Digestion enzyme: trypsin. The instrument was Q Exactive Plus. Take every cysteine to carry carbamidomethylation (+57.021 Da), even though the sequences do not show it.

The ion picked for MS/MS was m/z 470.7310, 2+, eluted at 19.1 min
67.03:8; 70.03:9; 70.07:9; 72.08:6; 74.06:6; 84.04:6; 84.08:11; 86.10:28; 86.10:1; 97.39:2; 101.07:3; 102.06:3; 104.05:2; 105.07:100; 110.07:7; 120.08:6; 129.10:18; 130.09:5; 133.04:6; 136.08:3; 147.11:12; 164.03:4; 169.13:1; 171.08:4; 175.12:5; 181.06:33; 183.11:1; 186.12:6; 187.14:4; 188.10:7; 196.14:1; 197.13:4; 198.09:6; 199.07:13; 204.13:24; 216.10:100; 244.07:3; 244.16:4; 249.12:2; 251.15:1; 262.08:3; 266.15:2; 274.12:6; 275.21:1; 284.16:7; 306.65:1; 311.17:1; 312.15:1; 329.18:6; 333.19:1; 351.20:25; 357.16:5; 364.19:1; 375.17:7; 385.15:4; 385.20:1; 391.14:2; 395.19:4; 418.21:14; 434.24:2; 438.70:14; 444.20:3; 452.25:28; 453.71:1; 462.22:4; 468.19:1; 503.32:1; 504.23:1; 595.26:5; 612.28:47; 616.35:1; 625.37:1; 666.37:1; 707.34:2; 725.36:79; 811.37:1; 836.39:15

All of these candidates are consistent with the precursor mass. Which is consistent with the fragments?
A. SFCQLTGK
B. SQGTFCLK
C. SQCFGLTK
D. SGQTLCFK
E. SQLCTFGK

Result: E, SQLCTFGK. Matched fragment ions of the b and y series: 2 for A, 3 for B, 3 for C, 1 for D and 9 for E.

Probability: 99%
Fragment annotation:
74.06	imm(T)
84.04	imm(Q-NH3)
84.08	imm(K-NH3)
86.10	imm(L/I)
101.07	imm(Q)
120.08	imm(F)
129.10	y1-H2O
130.09	y1-NH3
133.04	imm(C(cam))
147.11	y1
186.12	y2-H2O
188.10	a2
198.09	b2-H2O
199.07	b2-NH3
204.13	y2
216.10	b2
244.07	internal-CT-H2O
249.12	internal-TF
262.08	internal-CT
274.12	internal-LC
306.65	y5²⁺
311.17	b3-H2O
312.15	b3-NH3
329.18	b3
333.19	y3-H2O
351.20	y3
357.16	internal-LCT-H2O
375.17	internal-LCT
418.21	y7-H2O²⁺
434.24	y4-H2O
452.25	y4
462.22	precursor-NH3²⁺
595.26	y5-NH3
612.28	y5
725.36	y6
836.39	y7-NH3